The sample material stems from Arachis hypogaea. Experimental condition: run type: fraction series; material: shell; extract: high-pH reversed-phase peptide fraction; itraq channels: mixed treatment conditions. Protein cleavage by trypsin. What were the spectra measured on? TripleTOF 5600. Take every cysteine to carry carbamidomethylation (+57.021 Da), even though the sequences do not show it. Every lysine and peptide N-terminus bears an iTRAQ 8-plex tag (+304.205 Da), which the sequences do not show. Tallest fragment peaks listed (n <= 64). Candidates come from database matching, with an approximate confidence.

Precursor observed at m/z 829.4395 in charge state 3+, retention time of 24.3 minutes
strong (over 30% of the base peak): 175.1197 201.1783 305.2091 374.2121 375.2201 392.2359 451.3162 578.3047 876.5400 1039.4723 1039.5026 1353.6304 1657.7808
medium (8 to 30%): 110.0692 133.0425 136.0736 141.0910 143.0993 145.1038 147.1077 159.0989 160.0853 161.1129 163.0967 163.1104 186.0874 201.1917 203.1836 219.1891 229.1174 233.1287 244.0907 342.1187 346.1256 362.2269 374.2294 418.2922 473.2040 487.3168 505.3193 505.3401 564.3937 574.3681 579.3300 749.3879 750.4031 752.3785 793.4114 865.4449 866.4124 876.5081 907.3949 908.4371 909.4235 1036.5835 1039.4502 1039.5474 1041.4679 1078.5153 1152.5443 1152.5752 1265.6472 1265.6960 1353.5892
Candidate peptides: {"SISCTADIIGQCPSQLK": "almost certain"}
PTMs: only the fixed ones
Precursor mass error: -6.6 ppm
Matched intensity: 28%
Bond coverage: 10 of 16
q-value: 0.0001
Order not shown by the fragments: S3-C4, T5-D7, G10-Q11, P13-Q15
Peak labels: b(7) 1039.50, y(1) 451.32, y(5) 876.54, b(1) 392.24, cleaved tag 305.21, y(2) 564.39, y(16)-NH3++ 1039.55, b(8) 1152.58, b(4) 752.38, y(6) 1036.58, b(9) 1265.65, b(2)-H2O 487.32, immonium C(cam) 133.04, b(2) 505.32